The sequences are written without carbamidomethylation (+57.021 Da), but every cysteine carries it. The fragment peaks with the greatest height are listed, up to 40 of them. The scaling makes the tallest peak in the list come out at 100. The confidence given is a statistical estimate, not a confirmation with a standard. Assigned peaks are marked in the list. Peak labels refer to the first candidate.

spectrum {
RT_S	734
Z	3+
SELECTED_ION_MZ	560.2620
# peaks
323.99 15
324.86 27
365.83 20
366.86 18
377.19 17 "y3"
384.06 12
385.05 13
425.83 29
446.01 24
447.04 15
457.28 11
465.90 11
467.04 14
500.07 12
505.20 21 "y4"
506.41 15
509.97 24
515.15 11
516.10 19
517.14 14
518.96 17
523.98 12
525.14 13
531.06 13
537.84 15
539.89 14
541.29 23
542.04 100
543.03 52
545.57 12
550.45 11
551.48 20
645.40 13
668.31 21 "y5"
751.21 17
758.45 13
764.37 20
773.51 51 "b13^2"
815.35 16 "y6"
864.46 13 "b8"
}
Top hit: NSESGYILFYQSRD (highly likely)
Modified residues: none; Calculated mass: 1677.7635 Da; Precursor error: +0.4 ppm; Bonds covered: 5 of 13; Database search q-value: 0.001; Species: Mus musculus; Measured neutral mass: 1677.764 Da; Residues the ladder does not order: N1-L8, S12-R13

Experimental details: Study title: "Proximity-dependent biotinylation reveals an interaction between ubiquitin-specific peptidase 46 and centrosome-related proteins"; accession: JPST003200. Source species: Mus musculus. The sample: strain: Neuro2a; material: cells; treatment: biotin; extract: streptavidin pull-down, SDS-PAGE gel slice, in-gel trypsin digest; method: nanoLC C18, LTQ-Orbitrap Velos Pro, data-dependent CID. Protease: trypsin. Low-resolution MS/MS; allow 0.5 m/z on fragment masses.